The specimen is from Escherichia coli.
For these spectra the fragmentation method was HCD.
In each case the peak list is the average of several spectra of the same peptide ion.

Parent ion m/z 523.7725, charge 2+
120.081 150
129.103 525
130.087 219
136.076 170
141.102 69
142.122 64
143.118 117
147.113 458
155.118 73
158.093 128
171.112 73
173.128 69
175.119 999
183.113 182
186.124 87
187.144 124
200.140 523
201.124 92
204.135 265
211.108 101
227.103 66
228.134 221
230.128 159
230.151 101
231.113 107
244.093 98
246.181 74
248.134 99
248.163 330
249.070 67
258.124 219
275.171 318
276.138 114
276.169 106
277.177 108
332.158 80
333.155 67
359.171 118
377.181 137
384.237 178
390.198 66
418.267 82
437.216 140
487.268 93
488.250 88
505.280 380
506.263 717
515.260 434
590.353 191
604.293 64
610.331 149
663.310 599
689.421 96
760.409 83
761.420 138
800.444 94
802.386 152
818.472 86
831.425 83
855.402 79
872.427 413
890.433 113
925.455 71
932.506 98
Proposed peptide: NIRPEFDR
Posterior probability: 98%
Mods: none | Molecular formula: C45H71N15O14 | Calculated monoisotopic mass: 1045.5305 Da | Share of listed intensity explained: 37% | Bond coverage: 4 of 7 | Organism: Escherichia coli
Labelled peaks: 120.081 immonium F, 158.093 y1-NH3, 175.119 y1, 200.140 a2, 211.108 b2-NH3, 228.134 b2, 332.158 y5++, 384.237 b3, 437.216 y3, 515.260 parent-NH3++, 610.331 b5, 663.310 y5, 802.386 y6-NH3, 855.402 b7-NH3, 872.427 b7